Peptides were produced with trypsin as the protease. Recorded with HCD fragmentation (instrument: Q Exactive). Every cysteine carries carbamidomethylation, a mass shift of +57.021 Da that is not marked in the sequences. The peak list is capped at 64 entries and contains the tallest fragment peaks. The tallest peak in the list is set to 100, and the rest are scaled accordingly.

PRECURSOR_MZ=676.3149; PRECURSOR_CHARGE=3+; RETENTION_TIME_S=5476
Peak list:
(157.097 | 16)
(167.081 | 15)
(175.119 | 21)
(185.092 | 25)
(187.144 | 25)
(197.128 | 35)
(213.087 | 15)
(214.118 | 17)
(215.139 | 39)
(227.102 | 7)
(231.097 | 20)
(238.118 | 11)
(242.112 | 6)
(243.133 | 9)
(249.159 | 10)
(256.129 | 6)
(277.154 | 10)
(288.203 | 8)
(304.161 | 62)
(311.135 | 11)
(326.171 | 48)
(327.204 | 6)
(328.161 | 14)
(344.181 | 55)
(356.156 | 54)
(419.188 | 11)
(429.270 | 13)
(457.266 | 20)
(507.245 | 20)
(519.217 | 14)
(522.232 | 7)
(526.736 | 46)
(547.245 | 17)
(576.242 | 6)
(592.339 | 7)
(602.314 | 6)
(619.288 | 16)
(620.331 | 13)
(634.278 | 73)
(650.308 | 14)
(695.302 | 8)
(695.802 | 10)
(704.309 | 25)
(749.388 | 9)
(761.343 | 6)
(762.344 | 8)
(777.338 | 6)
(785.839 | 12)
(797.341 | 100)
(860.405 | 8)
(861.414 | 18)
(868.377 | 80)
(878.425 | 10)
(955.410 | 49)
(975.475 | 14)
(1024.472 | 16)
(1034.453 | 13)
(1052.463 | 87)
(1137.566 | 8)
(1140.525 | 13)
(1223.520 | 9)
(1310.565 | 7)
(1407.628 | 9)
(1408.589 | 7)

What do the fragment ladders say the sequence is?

Given a precursor m/z of 676.3149 and a charge of 3+, the neutral mass equals 2025.923 Da.

y ladder, starting at 19.018 for water plus a proton, read from the C-terminus:
y1 175.119: +156.101 = R
y2 304.161: +129.042 = E
y3 419.188: +115.027 = D
y4 547.245: +128.057 = Q
y5 634.278: +87.033 = S
y6 797.341: +163.063 = Y
y7 868.377: +71.036 = A
y8 955.410: +87.033 = S
y9 1052.463: +97.053 = P
y11 1223.520: +171.057 = perhaps G + N (order unknown)
y12 1310.565: +87.045 = S
MH+ - last y ion: 716.37 = an open gap

Start at 1.007 (a proton) and follow the b series from the N-terminus:
b2 215.139: +214.132 = perhaps L/I + T (order unknown)
b3 344.181: +129.042 = E
b4 457.266: +113.085 = L/I
b5 620.331: +163.065 = Y
b? 975.475: +355.144 = an open gap

The complement of y 1310.565 lies 97.04 from b 620.331: P

Combined: {214.132}ELYPS{171.057}PSAYSQDER. These steps give only the mass of each gap. Each L may be isoleucine.

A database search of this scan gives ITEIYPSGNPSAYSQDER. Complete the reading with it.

- IT: calculated 214.132, observed 214.132
- GN: calculated 171.064, observed 171.057
The peptide's calculated mass is 2025.928 Da.

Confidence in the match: very strong
Fragment matches: 157.097: internal PS-28 | 167.081: internal PS-18 | 175.119: y1 | 185.092: internal PS | 187.144: a2 | 197.128: b2-18 | 213.087: internal TE-18 | 215.139: b2 | 231.097: internal TE | 238.118: internal PSA-18 | 242.112: internal PSG | 243.133: internal EI | 249.159: internal IY-28 | 256.129: internal PSA | 277.154: internal IY | 304.161: y2 | 326.171: b3-18 | 344.181: b3 | 356.156: internal PSGN | 419.188: y3 | 429.270: a4 | 457.266: b4 | 507.245: internal TEIY | 526.736: y9(2+) | 547.245: y4 | 602.314: b5-18 | 620.331: b5 | 634.278: y5 | 695.302: y13-18(2+) | 695.802: y13-17(2+) | 704.309: y13(2+) | 785.839: y14(2+) | 797.341: y6 | 868.377: y7 | 955.410: y8 | 975.475: b9 | 1034.453: y9-18 | 1052.463: y9 | 1223.520: y11 | 1310.565: y12